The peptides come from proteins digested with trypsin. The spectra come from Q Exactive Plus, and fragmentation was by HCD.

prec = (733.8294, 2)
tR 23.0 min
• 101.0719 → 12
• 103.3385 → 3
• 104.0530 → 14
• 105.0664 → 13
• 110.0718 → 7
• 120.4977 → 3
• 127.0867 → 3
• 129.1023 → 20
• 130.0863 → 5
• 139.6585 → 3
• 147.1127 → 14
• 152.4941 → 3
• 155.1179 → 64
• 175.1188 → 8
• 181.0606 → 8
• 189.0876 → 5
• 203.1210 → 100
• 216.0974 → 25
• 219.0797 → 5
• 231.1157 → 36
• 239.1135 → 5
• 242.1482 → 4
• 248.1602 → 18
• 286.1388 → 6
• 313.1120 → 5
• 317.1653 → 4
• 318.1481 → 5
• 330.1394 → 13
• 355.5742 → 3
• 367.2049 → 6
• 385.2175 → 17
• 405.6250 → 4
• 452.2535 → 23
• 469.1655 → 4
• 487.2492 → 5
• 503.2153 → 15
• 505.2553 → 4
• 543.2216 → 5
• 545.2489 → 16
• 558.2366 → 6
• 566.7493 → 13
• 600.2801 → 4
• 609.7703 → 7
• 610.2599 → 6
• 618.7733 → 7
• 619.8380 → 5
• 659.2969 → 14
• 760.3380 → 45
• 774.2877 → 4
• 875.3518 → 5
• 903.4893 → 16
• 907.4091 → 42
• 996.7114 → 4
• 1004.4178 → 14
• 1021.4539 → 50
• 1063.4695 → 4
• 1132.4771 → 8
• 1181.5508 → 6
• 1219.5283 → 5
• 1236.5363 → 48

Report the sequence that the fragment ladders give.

The precursor at m/z 733.8294, charge 2+, has a neutral mass of 1465.644 Da.

y ladder, read from the C-terminal end, beginning with water plus a proton (19.018):
y1 147.1127: +128.0949 = K
y2 248.1602: +101.0475 = T
y3 385.2175: +137.0573 = H
y4 545.2489: +160.0314 = C(+57.02)
y5 659.2969: +114.0480 = N
y6 760.3380: +101.0411 = T
y7 907.4091: +147.0711 = F
y8 1021.4539: +114.0448 = N
y10 1236.5363: +215.0824 = perhaps N + T, or Q + S (order unknown)
What remains between the final y ion and the whole peptide (MH+)? 230.12 = perhaps M + V (order unknown)

b series, N-terminal end first, starting from the mass of a proton (1.007):
b2 231.1157: +230.1084 = perhaps E + T, or M + V (order unknown)
b3 318.1481: +87.0324 = S

Between the cleavages of b 318.1481 and y 1021.4539, by the precursor mass: 128.06 = Q

Combined: <230.1084>SQNFTNC(cam)HTK. These steps give only the mass of each gap.

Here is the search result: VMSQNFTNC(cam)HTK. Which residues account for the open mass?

The gap of 230.1084 is VM, calculated 230.109.
The whole peptide comes to 1465.644 Da, against 1465.644 measured.

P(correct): 99%
Peaks accounted for: [(101.07, "immonium Q"), (104.05, "immonium M"), (110.07, "immonium H"), (129.10, "y1-H2O"), (130.09, "y1-NH3"), (147.11, "y1"), (203.12, "a2"), (216.10, "int(SQ)"), (219.08, "int(MS)"), (231.12, "b2"), (239.11, "int(HT)"), (248.16, "y2"), (318.15, "b3"), (330.14, "int(SQN)"), (367.20, "y3-H2O"), (385.22, "y3"), (543.22, "b5-NH3"), (545.25, "y4"), (566.75, "y9-NH3++"), (609.77, "y10-H2O++"), (618.77, "y10++"), (659.30, "y5"), (760.34, "y6"), (907.41, "y7"), (1004.42, "y8-NH3"), (1021.45, "y8"), (1132.48, "y9-NH3"), (1236.54, "y10")]